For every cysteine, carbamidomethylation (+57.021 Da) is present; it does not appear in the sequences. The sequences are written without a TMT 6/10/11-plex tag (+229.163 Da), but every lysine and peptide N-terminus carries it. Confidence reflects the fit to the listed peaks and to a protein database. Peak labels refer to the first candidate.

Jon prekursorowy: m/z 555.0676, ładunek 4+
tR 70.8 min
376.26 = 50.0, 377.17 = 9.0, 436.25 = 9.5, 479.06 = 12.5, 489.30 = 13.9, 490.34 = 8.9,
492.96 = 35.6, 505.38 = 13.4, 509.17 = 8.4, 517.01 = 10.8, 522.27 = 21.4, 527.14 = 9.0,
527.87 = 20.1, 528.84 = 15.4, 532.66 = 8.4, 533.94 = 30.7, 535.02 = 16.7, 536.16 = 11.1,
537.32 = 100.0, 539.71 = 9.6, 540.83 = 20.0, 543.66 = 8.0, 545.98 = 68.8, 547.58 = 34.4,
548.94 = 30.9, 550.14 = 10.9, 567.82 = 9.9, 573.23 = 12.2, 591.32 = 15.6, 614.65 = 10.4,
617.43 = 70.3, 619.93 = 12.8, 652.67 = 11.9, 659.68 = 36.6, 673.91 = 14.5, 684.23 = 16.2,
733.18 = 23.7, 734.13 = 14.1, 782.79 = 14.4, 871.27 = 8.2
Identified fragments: 617.43 y8++, 376.26 y1, 492.96 b8++, 540.83 y12+++, 673.91 y9++, 505.38 y2, 377.17 y1 isotope
Proposed peptide: LAALASDISEDRLQEK (90%)
Mods: only the fixed ones; Theoretical neutral mass: 2216.2418 Da; Explained intensity: 25%; Cleavages seen: 5 of 15; Protein: Nuclear pore complex protein Nup133 (Nup133, Q8R0G9); Residues: 975-990

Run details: Species of origin: Mus musculus. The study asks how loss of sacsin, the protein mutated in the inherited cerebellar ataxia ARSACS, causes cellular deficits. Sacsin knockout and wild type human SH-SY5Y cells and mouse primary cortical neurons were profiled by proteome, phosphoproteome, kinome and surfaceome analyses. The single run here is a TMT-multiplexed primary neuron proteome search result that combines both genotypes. Proteolysis: trypsin. Peptide fragmentation: CID. Fragment masses are of low resolution, good to about 0.5 m/z.